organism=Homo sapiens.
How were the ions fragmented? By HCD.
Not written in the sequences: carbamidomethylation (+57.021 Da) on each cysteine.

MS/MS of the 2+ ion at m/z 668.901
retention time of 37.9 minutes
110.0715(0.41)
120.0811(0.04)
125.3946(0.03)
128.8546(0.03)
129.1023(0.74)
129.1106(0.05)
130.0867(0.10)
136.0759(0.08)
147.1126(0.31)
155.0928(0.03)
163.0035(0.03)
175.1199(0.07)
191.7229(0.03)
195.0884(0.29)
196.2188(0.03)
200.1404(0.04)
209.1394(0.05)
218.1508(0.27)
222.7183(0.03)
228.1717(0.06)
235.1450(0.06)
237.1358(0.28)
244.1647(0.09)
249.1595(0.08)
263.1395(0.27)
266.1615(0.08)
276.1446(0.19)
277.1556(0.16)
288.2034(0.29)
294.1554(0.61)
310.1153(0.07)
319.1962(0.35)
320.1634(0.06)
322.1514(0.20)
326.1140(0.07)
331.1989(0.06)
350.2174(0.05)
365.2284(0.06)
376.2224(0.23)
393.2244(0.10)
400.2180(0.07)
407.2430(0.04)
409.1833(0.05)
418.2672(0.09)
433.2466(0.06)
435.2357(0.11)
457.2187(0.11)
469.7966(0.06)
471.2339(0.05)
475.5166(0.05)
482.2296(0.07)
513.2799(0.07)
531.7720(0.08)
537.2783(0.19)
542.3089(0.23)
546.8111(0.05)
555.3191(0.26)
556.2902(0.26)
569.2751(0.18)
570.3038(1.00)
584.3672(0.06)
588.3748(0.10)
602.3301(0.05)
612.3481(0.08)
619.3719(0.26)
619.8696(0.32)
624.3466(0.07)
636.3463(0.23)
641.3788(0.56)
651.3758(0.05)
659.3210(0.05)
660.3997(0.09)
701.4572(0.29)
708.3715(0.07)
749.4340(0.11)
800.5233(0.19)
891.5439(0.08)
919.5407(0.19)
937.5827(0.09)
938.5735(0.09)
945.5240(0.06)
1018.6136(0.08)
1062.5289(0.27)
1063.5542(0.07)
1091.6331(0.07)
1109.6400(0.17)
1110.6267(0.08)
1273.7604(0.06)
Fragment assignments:
147.1126,y(1) +K
218.1508,y(2) +A
319.1962,y(3) +T
418.2672,y(4) +V
588.3748,y(6) +GI
701.4572,y(7) +I
800.5233,y(8) +V
937.5827,y(9) +H
1109.6400,y(11) +GD
555.3191,y(11)²⁺
619.3719,y(12)²⁺ +K
228.1717,b(2) +VK
400.2180,b(4) +GD
537.2783,b(5) +H
636.3463,b(6) +V
749.4340,b(7) +I
919.5407,b(9) +GI
1018.6136,b(10) +V
129.1023,y(1)-H2O
130.0867,y(1)-NH3
200.1404,y(2)-H2O
1091.6331,y(11)-H2O
546.8111,y(11)-NH3²⁺
891.5439,a(9)
660.3997,prec-NH3²⁺
310.1153,internal-GDH
350.2174,internal-HVI
407.2430,internal-HVIG
409.1833,internal-GDHV
110.0715,H immonium
619.8696,y(12)²⁺ M+1
Proposed peptides:
- VKGDHVIGIVTAK (confidence 0.99)
Calculated mass: 1335.7874 Da
Taxon: Homo sapiens
Measured neutral mass: 1335.787 Da